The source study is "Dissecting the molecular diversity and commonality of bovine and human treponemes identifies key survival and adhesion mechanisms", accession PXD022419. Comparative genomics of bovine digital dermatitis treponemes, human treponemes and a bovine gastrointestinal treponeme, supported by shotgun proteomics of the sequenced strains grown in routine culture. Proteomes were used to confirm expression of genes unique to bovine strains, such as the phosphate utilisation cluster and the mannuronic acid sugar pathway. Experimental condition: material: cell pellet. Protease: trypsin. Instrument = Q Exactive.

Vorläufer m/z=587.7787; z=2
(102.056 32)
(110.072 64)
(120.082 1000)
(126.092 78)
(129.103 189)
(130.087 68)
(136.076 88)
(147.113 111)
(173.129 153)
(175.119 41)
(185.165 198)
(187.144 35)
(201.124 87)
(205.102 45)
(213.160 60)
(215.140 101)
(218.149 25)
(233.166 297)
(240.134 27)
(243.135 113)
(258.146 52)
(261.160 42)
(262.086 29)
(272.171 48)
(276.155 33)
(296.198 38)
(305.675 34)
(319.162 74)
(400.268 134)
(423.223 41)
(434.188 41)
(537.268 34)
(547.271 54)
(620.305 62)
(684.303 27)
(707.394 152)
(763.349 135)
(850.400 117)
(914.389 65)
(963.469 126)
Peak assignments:
102.056	imm E
120.082	imm F
129.103	y1-H2O
130.087	y1-NH3
147.113	y1
187.144	int. LT-CO
215.140	int. LT
233.166	a2
258.146	y2-H2O
261.160	b2
262.086	int. M(ox)N
276.155	y2
423.223	y3
537.268	y4
620.305	y5-CH4SO
684.303	y5
850.400	y7-CH4SO
914.389	y7
Shortlist:
* FLTEM(ox)NFEK | 0.99
Cleavages seen: 6 of 8 | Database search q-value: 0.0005 | Source protein: Aminopeptidase (FUT82_05880, A0A0B7GV72) | Precursor neutral mass: 1173.543 Da
Probable second peptide in the scan: LVTVTDIDGDK/2 at m/z 588.31, with b2 213.160, y3 319.162, y4 434.188, y5 547.271, y7 763.349, y9 963.469